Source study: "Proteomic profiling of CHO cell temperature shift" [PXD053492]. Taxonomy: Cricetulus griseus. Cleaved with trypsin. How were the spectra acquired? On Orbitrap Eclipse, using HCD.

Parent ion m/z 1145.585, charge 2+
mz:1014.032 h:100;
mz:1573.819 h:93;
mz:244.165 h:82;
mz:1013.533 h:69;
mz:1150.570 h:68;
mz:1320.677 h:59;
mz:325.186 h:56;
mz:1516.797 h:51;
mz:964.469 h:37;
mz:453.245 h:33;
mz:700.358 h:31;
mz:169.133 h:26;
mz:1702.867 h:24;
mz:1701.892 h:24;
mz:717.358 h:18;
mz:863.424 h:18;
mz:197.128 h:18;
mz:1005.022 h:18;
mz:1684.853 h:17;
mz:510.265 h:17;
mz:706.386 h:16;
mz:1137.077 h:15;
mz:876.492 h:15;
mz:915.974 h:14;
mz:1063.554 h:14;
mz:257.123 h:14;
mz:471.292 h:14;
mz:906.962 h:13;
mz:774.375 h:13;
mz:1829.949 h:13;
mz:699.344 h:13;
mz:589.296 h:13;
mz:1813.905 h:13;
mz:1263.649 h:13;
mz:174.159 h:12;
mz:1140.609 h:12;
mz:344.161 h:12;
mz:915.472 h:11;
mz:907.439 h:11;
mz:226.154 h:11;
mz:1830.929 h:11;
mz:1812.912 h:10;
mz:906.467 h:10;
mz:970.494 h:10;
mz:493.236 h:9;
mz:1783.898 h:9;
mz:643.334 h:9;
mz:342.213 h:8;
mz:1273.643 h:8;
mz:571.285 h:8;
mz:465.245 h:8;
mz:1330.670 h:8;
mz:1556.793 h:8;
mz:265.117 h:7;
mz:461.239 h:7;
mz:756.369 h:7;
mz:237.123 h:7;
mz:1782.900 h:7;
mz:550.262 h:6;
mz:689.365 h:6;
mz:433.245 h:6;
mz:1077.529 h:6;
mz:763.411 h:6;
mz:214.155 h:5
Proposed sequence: YTPVQQGPVGISVTYGGDNIPK 99%
PTMs: none; Calculated monoisotopic mass: 2289.1641 Da; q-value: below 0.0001
What each peak is: internal-PV-CO = 169.133, internal-PV = 197.128, y2-H2O = 226.154, a2 = 237.123, y2 = 244.165, internal-QQ = 257.123, b2 = 265.117, internal-PVQ = 325.186, b3-H2O = 344.161, a4 = 433.245, internal-PVQQ = 453.245, b4 = 461.239, y4 = 471.292, internal-PVQQG = 510.265, b5-H2O = 571.285, b5 = 589.296, y6 = 643.334, a6 = 689.365, b6-H2O = 699.344, y7 = 700.358, b6 = 717.358, b7-H2O = 756.369, b7 = 774.375, y8 = 863.424, y18-H2O++ = 906.467, y18-NH3++ = 906.962, y18++ = 915.472, y18++ M+1 = 915.974, y9 = 964.469, b9 = 970.494, y20-NH3++ = 1005.022, y20++ = 1013.533, y20++ M+1 = 1014.032, y10 = 1063.554, precursor-NH3++ = 1137.077, b11 = 1140.609, y11 = 1150.570, y12 = 1263.649, y13 = 1320.677, y15 = 1516.797, y16-NH3 = 1556.793, y16 = 1573.819, y17-NH3 = 1684.853, y17 = 1701.892, y18-NH3 = 1812.912, y18-NH3 M+1 = 1813.905, y18 = 1829.949